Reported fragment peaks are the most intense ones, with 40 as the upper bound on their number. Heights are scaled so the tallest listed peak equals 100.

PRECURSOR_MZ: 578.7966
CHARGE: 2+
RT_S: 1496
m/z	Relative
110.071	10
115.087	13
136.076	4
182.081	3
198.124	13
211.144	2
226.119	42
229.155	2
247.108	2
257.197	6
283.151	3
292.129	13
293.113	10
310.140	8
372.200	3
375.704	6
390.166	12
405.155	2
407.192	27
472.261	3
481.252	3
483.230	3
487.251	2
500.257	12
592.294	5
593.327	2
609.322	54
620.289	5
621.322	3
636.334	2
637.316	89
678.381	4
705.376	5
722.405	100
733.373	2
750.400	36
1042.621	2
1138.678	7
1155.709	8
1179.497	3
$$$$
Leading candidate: TRNQHIPQY (very high, 99%)
Theoretical neutral mass: 1155.5785 Da
Bond coverage: 6 of 8
Taxon: Homo sapiens
Neutral mass: 1155.579 Da
Fragment assignments:
182.081,y1
310.140,y2
407.192,y3
372.200,b3
500.257,b4
637.316,b5
750.400,b6
375.704,b6++
292.129,y2-H2O
293.113,y2-NH3
390.166,y3-NH3
483.230,b4-NH3
620.289,b5-NH3
733.373,b6-NH3
472.261,a4
609.322,a5
722.405,a6
198.124,int(PQ-CO)
211.144,int(IP)
226.119,int(PQ)
110.071,immonium H
136.076,immonium Y

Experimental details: Sample source (organism): Homo sapiens. The sample: material: lung tumor tissue; clinical group: non-small cell lung carcinoma; extract: MHC class I immunoprecipitation (W6/32), eluted peptides. Digestion protocol: none (no protease). The mass spectrometer used for acquisition was orbitrap.